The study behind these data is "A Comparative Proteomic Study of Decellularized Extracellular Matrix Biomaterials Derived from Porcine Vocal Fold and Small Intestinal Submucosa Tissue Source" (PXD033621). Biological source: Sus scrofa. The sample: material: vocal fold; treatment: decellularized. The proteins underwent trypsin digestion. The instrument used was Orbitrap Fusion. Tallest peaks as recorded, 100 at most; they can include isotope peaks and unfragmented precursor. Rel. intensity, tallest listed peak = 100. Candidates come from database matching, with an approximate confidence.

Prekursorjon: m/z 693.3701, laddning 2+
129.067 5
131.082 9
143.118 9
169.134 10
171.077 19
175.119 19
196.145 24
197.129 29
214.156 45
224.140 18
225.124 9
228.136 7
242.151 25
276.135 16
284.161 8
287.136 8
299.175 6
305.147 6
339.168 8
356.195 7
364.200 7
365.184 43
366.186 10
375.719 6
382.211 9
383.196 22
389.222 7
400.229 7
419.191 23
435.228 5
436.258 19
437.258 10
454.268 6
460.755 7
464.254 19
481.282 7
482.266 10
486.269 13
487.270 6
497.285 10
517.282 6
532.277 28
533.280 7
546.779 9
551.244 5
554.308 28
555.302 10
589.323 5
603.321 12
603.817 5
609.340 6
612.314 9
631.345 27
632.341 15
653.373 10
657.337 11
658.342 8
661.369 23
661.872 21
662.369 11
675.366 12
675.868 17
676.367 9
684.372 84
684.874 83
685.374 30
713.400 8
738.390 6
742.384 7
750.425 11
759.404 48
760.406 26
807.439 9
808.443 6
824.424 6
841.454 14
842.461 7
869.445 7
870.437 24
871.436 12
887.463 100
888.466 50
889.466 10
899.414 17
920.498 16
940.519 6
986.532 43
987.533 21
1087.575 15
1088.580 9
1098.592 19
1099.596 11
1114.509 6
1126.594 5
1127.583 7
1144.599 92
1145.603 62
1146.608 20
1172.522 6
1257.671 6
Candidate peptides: {"QLGTVQQVIS[Formyl]ER": "90%"}
Molecular formula: C58H100N18O21; Calculated mass: 1384.7310 Da; Precursor error: -3.9 ppm; Explained intensity: 60%; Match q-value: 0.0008; Neutral mass: 1384.726 Da
Fragment assignments:
- y1+, 175.119
- a2+, 214.156
- b2-H2O+, 224.140
- b2-NH3+, 225.124
- internal VQ, 228.136
- b2+, 242.151
- y2-NH3+, 287.136
- b3+, 299.175
- internal VQQ, 356.195
- b4-H2O+, 382.211
- b4-NH3+, 383.196
- y3+, 419.191
- y7-H2O++, 435.228
- b5-H2O+, 481.282
- b5-NH3+, 482.266
- y4+, 532.277
- y4+ isotope, 533.280
- b6-H2O+, 609.340
- y5+, 631.345
- prec-H2O++, 684.372
- prec-H2O++ isotope, 684.874
- prec-H2O++ 2nd isotope, 685.374
- b7-NH3+, 738.390
- y6-NH3+, 742.384
- y6+, 759.404
- y6+ isotope, 760.406
- y7-H2O+, 869.445
- y7-NH3+, 870.437
- y7-NH3+ isotope, 871.436
- y7+, 887.463
- y7+ isotope, 888.466
- y7+ 2nd isotope, 889.466
- y8+, 986.532
- y8+ isotope, 987.533
- y9+, 1087.575
- y9+ isotope, 1088.580
- y10-H2O+, 1126.594
- y10-NH3+, 1127.583
- y10+, 1144.599
- y10+ isotope, 1145.603
- y10+ 2nd isotope, 1146.608